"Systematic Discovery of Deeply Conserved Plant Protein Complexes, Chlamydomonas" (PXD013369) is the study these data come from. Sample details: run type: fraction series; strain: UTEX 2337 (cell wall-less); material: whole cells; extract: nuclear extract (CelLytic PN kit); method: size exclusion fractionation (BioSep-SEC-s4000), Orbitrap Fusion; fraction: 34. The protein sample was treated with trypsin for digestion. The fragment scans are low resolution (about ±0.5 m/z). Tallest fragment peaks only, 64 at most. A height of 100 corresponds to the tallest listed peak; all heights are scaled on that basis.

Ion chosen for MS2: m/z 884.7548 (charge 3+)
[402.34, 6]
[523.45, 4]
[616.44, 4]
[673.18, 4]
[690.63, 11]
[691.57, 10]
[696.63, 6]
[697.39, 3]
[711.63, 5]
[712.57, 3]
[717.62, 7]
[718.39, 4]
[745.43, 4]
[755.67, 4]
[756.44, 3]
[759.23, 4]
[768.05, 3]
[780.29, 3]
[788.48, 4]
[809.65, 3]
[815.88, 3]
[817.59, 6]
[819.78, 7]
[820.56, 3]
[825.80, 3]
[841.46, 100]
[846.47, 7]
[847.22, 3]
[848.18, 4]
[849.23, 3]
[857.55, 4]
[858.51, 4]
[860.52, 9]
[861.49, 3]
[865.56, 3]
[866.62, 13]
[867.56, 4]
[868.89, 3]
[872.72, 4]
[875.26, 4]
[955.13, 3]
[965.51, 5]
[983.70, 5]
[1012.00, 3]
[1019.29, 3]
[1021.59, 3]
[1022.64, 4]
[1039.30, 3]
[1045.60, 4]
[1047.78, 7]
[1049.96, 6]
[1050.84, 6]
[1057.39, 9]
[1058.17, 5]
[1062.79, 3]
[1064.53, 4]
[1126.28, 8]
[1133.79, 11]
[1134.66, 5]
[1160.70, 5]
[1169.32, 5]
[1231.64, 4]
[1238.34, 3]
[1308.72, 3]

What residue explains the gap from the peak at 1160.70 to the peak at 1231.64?
The difference is 70.94, which corresponds to alanine (A), residue mass 71.04.

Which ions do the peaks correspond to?
402.34 [y4], 745.43 [y7], 860.52 [y8], 1045.60 [y10], 1160.70 [y11], 1231.64 [y12], 673.18 [y13++], 983.70 [y18++], 1047.78 [y19++], 1133.79 [y21++], 1169.32 [y22++], 788.48 [b8], 1308.72 [b12], 711.63 [b13++], 1126.28 [b21++], 861.49 [y8 iso1]

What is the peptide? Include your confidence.
DSLAGDKTVYEEIADGKDEVDLGGR (0.99)

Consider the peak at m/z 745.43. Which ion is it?
m/z 745.43 corresponds to y7, i.e. the last 7 residues (EVDLGGR), charge 1+.

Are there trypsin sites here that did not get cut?
2; cleavage was missed after K7 and K17.

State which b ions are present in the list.
b8, b12, b13 and b21.